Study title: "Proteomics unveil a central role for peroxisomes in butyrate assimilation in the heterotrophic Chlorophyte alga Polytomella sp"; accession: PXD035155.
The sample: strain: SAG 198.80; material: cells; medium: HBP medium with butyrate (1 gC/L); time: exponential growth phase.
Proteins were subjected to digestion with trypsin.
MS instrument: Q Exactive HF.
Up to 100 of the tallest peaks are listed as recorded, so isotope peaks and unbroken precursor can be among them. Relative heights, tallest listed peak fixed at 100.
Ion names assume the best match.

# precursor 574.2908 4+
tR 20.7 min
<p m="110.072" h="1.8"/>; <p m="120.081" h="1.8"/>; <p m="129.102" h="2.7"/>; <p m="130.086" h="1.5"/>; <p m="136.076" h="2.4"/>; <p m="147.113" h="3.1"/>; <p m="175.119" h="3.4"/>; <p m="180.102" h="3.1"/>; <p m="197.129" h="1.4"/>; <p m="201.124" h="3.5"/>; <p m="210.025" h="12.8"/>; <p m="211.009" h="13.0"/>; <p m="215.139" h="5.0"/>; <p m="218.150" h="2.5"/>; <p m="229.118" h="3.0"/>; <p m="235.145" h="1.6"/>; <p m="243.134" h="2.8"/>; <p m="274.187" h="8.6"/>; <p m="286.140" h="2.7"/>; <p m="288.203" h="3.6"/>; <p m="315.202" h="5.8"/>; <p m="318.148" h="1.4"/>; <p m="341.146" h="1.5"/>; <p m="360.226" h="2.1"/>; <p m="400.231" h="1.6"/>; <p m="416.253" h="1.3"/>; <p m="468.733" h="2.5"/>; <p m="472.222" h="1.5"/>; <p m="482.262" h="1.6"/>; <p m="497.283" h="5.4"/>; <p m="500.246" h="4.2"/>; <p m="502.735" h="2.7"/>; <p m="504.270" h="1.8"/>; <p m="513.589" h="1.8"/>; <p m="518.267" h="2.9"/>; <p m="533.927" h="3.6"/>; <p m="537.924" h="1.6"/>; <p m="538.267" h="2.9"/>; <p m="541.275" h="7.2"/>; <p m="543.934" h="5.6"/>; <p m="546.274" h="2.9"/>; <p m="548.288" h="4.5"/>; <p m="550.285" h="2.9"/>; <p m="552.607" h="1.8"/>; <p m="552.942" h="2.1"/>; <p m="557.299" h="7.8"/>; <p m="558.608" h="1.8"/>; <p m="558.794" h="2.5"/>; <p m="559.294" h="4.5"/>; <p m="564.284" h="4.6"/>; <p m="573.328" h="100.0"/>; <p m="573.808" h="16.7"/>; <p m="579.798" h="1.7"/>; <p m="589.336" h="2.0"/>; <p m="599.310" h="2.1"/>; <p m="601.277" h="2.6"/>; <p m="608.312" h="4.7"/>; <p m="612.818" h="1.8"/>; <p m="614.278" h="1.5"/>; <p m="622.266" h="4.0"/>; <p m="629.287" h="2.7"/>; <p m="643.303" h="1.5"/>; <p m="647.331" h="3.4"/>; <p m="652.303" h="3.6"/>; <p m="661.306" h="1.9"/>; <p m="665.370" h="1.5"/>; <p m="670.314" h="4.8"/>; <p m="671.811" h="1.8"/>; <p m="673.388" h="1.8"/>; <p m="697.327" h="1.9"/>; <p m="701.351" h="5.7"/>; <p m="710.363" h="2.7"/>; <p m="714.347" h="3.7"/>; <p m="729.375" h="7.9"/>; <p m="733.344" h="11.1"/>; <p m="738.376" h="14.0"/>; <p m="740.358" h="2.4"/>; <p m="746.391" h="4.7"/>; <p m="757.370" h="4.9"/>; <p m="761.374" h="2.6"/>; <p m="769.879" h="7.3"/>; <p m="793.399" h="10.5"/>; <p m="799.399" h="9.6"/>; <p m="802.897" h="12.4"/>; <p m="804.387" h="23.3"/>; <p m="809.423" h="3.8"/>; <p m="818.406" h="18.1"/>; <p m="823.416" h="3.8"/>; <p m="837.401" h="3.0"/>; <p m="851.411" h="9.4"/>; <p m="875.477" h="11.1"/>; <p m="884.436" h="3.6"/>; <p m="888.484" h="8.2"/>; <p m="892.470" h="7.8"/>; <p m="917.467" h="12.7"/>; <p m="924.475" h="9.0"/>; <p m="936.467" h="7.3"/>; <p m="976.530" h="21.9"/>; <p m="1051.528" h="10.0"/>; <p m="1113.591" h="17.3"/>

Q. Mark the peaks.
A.
y1 +K: 147.113
y2 +A: 218.150
y3 +P: 315.202
y4 +T: 416.253
y7 +GYY: 799.399
y8 +H: 936.467
y8 2+: 468.733
y13 2+: 701.351
y14 2+ +H: 769.879
y14 3+: 513.589
y15 2+ +P: 818.406
b3 +IM(ox)G: 318.148
b15 3+: 518.267
y1-H2O: 129.102
y1-NH3: 130.086
y2-NH3: 201.124
b2-CH4SO: 197.129
b5-CH4SO: 482.262
immonium H: 110.072
immonium Y: 136.076

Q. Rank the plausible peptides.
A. IM(ox)GLDLPHGGHLTHGYYTPAK (secure)

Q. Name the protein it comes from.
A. Serine hydroxymethyltransferase (PPAR00522_LOCUS6047, A0A7S0YGU1, Polytomella parva), residues 130 to 150; the same sequence is also encoded elsewhere (other genes: 1).

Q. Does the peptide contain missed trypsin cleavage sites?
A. Zero.

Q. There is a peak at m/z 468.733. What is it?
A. The ion at m/z 468.733 is y8 2+, corresponding to the last 8 residues (HGYYTPAK), charge 2+.